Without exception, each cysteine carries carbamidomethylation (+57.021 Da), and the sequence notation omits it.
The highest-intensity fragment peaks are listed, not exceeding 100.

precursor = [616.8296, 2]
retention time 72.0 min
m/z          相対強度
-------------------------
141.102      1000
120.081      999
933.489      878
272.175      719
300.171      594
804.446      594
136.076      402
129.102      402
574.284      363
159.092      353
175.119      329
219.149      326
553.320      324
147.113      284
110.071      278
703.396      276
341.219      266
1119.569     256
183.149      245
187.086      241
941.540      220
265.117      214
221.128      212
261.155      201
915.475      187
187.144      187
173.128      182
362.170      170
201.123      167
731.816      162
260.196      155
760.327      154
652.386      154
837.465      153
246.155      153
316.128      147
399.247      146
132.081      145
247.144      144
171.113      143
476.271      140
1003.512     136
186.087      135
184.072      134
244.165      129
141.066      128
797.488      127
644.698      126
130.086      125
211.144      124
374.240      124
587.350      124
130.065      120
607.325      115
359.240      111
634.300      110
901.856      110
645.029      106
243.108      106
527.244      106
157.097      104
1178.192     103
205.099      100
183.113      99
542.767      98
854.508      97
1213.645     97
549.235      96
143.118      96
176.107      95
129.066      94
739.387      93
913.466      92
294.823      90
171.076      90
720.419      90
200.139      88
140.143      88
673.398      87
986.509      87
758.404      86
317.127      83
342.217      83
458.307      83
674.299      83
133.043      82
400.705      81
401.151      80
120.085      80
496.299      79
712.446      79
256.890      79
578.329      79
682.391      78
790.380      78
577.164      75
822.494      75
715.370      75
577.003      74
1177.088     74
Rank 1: IWETGGLSEIK
Posterior probability: 0.99
Modifications: none; Chemical formula: C56H89N13O18; Monoisotopic mass: 1231.6449 Da; Error: -0.2 ppm; Observed mass: 1231.645 Da; Residues the ladder does not order: G5-L7, S8-E9
Marked peaks: {"y1-H2O": 129.102, "y1-NH3": 130.086, "y1": 147.113, "imm(W)": 159.092, "y2": 260.196, "a2": 272.175, "b2": 300.171, "y4": 476.271, "y7": 703.396, "y8": 804.446, "y9-H2O": 915.475, "y9": 933.489, "y10": 1119.569}

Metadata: Derived from Phaffia rhodozyma. Recorded for this sample: strain: CBS 6938; material: cells; time: 12 h culture; extract: K-ε-GG ubiquitin remnant peptide enrichment. enzyme=trypsin. The peptide ions were fragmented by HCD; the mass spectrometer was Q Exactive HF-X.